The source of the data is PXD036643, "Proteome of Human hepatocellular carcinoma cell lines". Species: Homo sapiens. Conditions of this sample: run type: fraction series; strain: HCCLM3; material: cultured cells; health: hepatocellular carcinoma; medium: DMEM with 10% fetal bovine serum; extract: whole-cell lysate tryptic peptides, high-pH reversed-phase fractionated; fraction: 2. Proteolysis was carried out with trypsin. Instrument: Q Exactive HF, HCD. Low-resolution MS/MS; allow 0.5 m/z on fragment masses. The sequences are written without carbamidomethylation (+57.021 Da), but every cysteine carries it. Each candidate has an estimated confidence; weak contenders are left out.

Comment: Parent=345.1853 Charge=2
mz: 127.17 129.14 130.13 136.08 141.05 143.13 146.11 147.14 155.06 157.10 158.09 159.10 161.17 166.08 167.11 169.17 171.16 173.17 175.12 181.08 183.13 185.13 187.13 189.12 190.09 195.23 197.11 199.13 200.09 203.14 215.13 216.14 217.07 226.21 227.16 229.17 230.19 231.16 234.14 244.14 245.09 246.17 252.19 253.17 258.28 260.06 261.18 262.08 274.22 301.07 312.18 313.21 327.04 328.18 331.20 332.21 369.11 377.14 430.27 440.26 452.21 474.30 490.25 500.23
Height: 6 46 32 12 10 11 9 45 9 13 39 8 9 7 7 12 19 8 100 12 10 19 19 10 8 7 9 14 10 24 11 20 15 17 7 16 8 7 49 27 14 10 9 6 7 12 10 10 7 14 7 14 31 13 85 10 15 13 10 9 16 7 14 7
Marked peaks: 129.14 [b2], 147.14 [y1], 234.14 [y2], 260.06 [b3], 331.20 [y3], 430.27 [y4]
Candidate peptides:
1. AGMVPSK, 0.90
Elemental formula: C29H52N8O9S
Calculated mass: 688.3578 Da
Intensity explained: 23%
From protein: Mitochondrial antiviral-signaling protein (MAVS, Q7Z434)
Residues: 356-362
Species: Homo sapiens
Observed mass: 688.356 Da
Order not shown by the fragments: A1-G2